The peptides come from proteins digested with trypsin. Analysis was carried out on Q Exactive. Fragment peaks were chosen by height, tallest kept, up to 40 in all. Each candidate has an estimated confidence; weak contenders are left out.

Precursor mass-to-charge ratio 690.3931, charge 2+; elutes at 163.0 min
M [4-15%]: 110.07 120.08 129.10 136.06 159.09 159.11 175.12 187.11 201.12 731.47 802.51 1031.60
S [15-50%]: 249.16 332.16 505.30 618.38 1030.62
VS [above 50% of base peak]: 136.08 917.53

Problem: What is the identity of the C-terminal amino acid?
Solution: K, that is, lysine.

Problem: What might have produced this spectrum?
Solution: VSYIDAILGTTVK (confidence 99%)

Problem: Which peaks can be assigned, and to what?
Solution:
136.08: Y immonium
917.53: y9
1030.62: y10
332.16: b3-H2O
618.38: y6
505.30: y5
802.51: y8
187.11: b2
129.10: y1-H2O
159.11: a2
731.47: y7
201.12: int(TV)